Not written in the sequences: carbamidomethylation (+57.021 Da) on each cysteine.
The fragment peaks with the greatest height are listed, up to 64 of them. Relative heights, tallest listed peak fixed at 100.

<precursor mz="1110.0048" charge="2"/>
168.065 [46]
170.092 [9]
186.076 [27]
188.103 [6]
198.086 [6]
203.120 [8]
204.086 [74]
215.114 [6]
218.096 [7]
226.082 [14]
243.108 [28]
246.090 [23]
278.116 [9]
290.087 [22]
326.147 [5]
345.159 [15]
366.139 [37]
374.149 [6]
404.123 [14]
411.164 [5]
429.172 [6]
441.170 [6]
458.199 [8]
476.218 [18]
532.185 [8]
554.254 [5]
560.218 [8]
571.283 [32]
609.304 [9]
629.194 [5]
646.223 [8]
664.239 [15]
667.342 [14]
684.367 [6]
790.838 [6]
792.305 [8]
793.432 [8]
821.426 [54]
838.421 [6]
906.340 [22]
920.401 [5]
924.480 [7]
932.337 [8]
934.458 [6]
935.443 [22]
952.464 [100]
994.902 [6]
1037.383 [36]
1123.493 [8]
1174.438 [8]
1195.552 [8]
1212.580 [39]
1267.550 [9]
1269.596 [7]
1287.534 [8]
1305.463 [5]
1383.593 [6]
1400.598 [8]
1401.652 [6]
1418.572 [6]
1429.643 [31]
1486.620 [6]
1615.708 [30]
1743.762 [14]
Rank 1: NTQNLLHMPYGCGEQNMVL
Certainty: 98%
Runners-up: -
Formula: C93H147N27O30S3; Calculated monoisotopic mass: 2217.9969 Da; Error: -0.8 ppm; Backbone bonds with an ion: 10 of 18; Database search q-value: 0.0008; Precursor neutral mass: 2217.995 Da; Peptide ends: one end was not made by the enzyme
Ions assigned:
188.103: a2
198.086: b2-H2O
215.114: internal QN-CO
218.096: internal NM-CO
243.108: internal QN
246.090: internal NM
326.147: b3-H2O
345.159: internal NMV
374.149: internal QNM
404.123: internal GCGE
429.172: internal GEQN
441.170: b4-NH3
458.199: b4
554.254: b5-NH3
571.283: b5
664.239: internal PYGCGE
667.342: b6-NH3
684.367: b6
793.432: a7
821.426: b7
920.401: b16-H2O++
934.458: b8-H2O
935.443: b8-NH3
952.464: b8
1195.552: b10-NH3
1212.580: b10
1267.550: y11
1269.596: b11
1429.643: b12
1615.708: b14
1743.762: b15

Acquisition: Proteolysis: trypsin. Mass spectrometer used: Q Exactive Plus.